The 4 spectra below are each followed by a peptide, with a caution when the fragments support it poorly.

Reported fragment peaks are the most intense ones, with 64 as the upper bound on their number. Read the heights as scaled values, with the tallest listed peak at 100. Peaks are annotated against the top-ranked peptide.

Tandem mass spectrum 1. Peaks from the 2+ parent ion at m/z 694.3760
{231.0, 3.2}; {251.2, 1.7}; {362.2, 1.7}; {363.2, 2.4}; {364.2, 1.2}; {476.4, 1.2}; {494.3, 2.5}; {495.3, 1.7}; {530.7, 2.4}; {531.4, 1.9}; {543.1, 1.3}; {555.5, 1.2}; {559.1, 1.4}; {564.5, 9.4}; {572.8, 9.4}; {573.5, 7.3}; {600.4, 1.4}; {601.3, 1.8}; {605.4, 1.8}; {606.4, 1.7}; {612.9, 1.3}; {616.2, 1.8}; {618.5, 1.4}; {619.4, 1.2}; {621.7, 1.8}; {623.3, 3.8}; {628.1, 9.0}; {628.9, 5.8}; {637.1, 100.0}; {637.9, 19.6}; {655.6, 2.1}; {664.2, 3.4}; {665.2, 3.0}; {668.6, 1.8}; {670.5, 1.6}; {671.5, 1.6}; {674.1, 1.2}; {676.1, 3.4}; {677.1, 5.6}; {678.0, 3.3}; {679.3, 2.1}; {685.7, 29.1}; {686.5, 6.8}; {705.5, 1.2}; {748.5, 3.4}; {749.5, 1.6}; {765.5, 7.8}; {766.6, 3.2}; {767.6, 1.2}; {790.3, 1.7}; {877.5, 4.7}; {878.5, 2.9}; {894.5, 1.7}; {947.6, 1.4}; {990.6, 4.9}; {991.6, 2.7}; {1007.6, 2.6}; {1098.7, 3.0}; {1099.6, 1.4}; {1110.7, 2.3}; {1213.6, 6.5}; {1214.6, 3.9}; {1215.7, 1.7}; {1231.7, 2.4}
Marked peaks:
765.5  y6
1007.6  y8
572.8  y9++
637.1  y10++
494.3  b4
623.3  b5
1213.6  b10
748.5  y6-NH3
877.5  y7-NH3
990.6  y8-NH3
628.1  y10-H2O++
363.2  b3-H2O
685.7  precursor-H2O++
749.5  y6-NH3 isotope
766.6  y6 isotope
878.5  y7-NH3 isotope
991.6  y8-NH3 isotope
1214.6  b10 isotope
Candidate peptides:
1. DKHLEFSSLRR [99%]
Chemical formula: C60H98N20O18
Share of listed intensity explained: 61%
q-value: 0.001
Organism: Homo sapiens
Neutral mass: 1386.737 Da

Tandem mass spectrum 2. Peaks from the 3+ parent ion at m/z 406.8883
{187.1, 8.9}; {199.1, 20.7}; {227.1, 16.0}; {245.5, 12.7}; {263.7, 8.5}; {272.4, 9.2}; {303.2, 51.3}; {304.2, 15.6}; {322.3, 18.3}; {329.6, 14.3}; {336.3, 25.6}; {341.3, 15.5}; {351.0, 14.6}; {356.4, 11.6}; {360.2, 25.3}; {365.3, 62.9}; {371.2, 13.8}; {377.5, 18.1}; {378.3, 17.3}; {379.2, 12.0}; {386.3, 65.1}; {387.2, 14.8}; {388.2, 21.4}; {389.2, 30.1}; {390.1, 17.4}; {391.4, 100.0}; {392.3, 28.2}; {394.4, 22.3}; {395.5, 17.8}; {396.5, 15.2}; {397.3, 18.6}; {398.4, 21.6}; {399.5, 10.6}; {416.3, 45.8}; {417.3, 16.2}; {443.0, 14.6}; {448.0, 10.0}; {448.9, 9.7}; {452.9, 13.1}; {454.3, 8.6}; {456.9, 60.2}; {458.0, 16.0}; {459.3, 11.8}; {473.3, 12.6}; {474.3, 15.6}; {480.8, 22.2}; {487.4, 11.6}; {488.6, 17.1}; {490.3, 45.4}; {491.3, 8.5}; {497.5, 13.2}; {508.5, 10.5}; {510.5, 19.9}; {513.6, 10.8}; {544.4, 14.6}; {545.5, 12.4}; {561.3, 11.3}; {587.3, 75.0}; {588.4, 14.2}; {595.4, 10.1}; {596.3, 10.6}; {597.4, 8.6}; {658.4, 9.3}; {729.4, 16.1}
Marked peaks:
391.4  y3
490.3  y4
561.3  y5
658.4  b5
729.4  b6
365.3  b6++
392.3  y3 isotope
491.3  y4 isotope
Candidate peptides:
1. KMLDK(ac)AVSER [90%]
2. K(ac)MLDKAVSER [10%]
Chemical formula: C51H91N15O17S
Share of listed intensity explained: 21%
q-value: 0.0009
Organism: Homo sapiens
Neutral mass: 1217.643 Da

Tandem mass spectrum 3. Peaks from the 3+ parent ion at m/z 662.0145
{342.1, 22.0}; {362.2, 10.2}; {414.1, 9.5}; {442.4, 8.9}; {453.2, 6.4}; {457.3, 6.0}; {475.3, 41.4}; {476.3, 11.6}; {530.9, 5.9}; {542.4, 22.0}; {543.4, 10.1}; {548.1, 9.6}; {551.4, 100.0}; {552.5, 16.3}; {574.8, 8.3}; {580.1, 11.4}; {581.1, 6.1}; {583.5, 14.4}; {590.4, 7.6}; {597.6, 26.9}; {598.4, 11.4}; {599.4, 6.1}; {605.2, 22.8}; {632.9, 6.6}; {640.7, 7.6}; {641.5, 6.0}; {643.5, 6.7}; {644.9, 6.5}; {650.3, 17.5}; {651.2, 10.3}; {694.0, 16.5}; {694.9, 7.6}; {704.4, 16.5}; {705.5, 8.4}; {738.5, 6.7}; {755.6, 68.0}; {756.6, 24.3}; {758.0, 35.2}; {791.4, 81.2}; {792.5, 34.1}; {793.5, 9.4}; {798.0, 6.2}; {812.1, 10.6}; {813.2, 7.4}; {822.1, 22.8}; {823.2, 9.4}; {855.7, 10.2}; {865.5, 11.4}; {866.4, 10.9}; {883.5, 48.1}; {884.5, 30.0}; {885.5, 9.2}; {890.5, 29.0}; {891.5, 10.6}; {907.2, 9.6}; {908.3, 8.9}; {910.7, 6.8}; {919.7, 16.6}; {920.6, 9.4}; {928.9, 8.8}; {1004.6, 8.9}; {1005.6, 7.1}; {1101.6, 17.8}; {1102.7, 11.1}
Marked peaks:
362.2  y3
475.3  y4
590.4  y5
704.4  y6
791.4  y7
890.5  y8
1004.6  y9
1101.6  y10
551.4  y10++
694.0  y13++
758.0  y14++
822.1  y15++
907.2  y16++
342.1  b3
883.5  b8
442.4  b8++
548.1  b10++
597.6  b11++
640.7  b12++
755.6  b14++
812.1  b15++
855.7  b16++
919.7  b17++
457.3  y4-H2O
453.2  b4-NH3
865.5  b8-H2O
476.3  y4 isotope
705.5  y6 isotope
792.5  y7 isotope
884.5  b8 isotope
891.5  y8 isotope
1005.6  y9 isotope
1102.7  y10 isotope
Candidate peptides:
1. GNK(ac)KKPGMPNVSNDLSQK [75%]
2. (ac)-GNKKKPGMPNVSNDLSQK [10%]
3. GNKK(ac)KPGMPNVSNDLSQK [5%]
Organism: Homo sapiens
Neutral mass: 1983.022 Da

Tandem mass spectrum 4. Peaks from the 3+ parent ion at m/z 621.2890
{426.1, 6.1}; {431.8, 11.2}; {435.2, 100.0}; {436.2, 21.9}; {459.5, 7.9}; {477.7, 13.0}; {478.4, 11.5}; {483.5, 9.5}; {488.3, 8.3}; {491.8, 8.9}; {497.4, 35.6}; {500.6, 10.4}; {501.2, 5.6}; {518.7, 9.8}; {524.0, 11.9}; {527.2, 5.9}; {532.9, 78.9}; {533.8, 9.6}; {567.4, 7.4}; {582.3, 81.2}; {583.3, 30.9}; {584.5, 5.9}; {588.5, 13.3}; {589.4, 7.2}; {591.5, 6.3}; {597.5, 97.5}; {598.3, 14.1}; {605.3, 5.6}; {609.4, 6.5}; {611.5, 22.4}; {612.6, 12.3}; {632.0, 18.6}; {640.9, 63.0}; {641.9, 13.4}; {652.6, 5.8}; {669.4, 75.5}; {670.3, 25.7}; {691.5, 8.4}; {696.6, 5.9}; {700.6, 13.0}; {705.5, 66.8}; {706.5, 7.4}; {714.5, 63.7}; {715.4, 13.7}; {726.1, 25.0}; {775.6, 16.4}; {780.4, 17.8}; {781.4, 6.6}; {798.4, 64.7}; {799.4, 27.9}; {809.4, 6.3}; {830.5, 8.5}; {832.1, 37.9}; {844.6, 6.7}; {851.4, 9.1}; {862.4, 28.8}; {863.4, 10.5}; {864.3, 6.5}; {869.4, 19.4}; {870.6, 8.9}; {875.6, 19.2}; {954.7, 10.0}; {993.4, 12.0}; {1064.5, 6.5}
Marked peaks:
435.2  y3
582.3  y4
669.4  y5
798.4  y6
869.4  y7
862.4  b8
431.8  b8++
993.4  b9
497.4  b9++
1064.5  b10
532.9  b10++
597.5  b11++
640.9  b12++
714.5  b13++
844.6  b15++
780.4  y6-H2O
851.4  y7-H2O
488.3  b9-H2O++
588.5  b11-H2O++
632.0  b12-H2O++
705.5  b13-H2O++
436.2  y3 isotope
583.3  y4 isotope
670.3  y5 isotope
799.4  y6 isotope
863.4  b8 isotope
870.6  y7 isotope
Candidate peptides:
1. ARFVDSGEMAESFPYR [99%]
Chemical formula: C82H120N22O26S
Share of listed intensity explained: 71%
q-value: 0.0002
Organism: Homo sapiens
Neutral mass: 1860.845 Da

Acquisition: Proteins were cut into peptides with trypsin. Precursors were fragmented using CID; instrument: LTQ Orbitrap Elite. Fragment tolerance: 0.5 m/z.